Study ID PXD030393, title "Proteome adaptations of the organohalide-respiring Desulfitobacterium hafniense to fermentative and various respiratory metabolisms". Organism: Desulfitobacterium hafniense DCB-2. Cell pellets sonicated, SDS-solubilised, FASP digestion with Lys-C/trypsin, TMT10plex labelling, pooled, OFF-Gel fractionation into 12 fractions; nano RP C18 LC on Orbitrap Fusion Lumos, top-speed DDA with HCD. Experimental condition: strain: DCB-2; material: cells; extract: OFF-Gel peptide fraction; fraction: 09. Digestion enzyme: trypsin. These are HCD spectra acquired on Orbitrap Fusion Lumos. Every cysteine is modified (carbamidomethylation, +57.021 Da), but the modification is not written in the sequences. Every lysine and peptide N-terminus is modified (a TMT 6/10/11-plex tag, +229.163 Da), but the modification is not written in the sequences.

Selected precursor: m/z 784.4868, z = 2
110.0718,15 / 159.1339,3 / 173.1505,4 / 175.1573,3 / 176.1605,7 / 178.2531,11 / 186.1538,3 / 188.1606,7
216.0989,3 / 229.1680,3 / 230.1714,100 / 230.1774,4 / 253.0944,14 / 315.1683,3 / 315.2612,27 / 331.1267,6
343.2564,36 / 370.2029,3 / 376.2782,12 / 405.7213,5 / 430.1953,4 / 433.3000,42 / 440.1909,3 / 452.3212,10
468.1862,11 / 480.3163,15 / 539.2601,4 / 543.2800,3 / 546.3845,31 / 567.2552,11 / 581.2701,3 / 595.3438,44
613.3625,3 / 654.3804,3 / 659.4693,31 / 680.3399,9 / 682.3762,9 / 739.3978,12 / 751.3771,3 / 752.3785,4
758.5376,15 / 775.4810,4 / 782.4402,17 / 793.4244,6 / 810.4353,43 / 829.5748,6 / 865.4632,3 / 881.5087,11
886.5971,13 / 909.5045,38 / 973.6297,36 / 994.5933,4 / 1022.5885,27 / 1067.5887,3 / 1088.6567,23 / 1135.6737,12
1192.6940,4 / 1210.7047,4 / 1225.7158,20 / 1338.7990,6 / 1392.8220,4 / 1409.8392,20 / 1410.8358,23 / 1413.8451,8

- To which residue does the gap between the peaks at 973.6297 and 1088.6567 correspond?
  Measured gap 115.0270 versus residue mass 115.0269: a match to aspartate (D).

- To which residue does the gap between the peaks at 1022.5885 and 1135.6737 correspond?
  The difference is 113.0852, which corresponds to leucine or isoleucine (L/I), residue mass 113.0841.

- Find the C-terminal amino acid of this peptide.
  Lysine [K].

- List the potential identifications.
  LHDSGAVLLGK - secure, 99%

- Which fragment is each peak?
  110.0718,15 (immonium H) / 159.1339,3 (unassigned) / 173.1505,4 (unassigned) / 175.1573,3 (unassigned) / 176.1605,7 (unassigned) / 178.2531,11 (unassigned) / 186.1538,3 (unassigned) / 188.1606,7 (unassigned)
216.0989,3 (internal SGA) / 229.1680,3 (unassigned) / 230.1714,100 (intact tag) / 230.1774,4 (unassigned) / 253.0944,14 (internal HD) / 315.1683,3 (internal SGAV) / 315.2612,27 (a1) / 331.1267,6 (internal DSGA)
343.2564,36 (b1) / 370.2029,3 (b5^2+) / 376.2782,12 (y1) / 405.7213,5 (b6^2+) / 430.1953,4 (unassigned) / 433.3000,42 (y2) / 440.1909,3 (unassigned) / 452.3212,10 (a2)
468.1862,11 (unassigned) / 480.3163,15 (b2) / 539.2601,4 (unassigned) / 543.2800,3 (unassigned) / 546.3845,31 (y3) / 567.2552,11 (unassigned) / 581.2701,3 (unassigned) / 595.3438,44 (b3)
613.3625,3 (y10^2+) / 654.3804,3 (a4) / 659.4693,31 (y4) / 680.3399,9 (unassigned) / 682.3762,9 (b4) / 739.3978,12 (b5) / 751.3771,3 (unassigned) / 752.3785,4 (unassigned)
758.5376,15 (y5) / 775.4810,4 (precursor-H2O^2+) / 782.4402,17 (a6) / 793.4244,6 (unassigned) / 810.4353,43 (b6) / 829.5748,6 (y6) / 865.4632,3 (unassigned) / 881.5087,11 (a7)
886.5971,13 (y7) / 909.5045,38 (b7) / 973.6297,36 (y8) / 994.5933,4 (a8) / 1022.5885,27 (b8) / 1067.5887,3 (unassigned) / 1088.6567,23 (y9) / 1135.6737,12 (b9)
1192.6940,4 (b10) / 1210.7047,4 (unassigned) / 1225.7158,20 (y10) / 1338.7990,6 (unassigned) / 1392.8220,4 (unassigned) / 1409.8392,20 (unassigned) / 1410.8358,23 (unassigned) / 1413.8451,8 (unassigned)

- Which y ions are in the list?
  y1, y2, y3, y4, y5, y6, y7, y8, y9 and y10.

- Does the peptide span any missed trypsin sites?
  No missed cleavages.